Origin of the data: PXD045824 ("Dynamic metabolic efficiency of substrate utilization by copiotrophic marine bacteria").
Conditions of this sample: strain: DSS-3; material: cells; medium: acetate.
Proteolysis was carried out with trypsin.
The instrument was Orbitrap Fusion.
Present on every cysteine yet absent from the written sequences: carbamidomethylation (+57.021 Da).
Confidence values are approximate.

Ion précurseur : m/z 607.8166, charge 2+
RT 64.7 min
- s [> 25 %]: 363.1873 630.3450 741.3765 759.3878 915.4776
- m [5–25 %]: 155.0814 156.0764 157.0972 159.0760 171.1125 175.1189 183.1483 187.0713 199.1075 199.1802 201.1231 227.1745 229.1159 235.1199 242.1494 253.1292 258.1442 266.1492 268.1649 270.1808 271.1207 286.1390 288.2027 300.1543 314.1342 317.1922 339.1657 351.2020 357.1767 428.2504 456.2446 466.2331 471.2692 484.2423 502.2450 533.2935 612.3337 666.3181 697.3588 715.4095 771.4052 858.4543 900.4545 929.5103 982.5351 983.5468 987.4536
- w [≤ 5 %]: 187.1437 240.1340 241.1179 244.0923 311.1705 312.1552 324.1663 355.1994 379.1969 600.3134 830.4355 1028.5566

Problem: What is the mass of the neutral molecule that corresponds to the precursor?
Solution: With 1.00728 as the proton mass, (m/z − 1.00728) × 2 = 1213.619 Da.

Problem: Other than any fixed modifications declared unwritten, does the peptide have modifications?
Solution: No, none.

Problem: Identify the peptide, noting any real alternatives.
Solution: ADLGVEPGLSEK
Confidence in the match: very strong

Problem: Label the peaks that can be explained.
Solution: 363.1873 y3 | 533.2935 y5 | 630.3450 y6 | 759.3878 y7 | 858.4543 y8 | 915.4776 y9 | 1028.5566 y10 | 187.0713 b2 | 300.1543 b3 | 357.1767 b4 | 456.2446 b5 | 258.1442 y2-H2O | 612.3337 y6-H2O | 741.3765 y7-H2O | 339.1657 b4-H2O | 159.0760 a2 | 428.2504 a5 | 155.0814 PG internal | 157.0972 GV internal | 171.1125 LG internal | 201.1231 LS internal | 229.1159 DL internal | 268.1649 PGL internal | 270.1808 LGV internal | 286.1390 DLG internal | 355.1994 PGLS internal | 484.2423 PGLSE internal

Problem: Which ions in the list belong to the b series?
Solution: b2, b3, b4 and b5.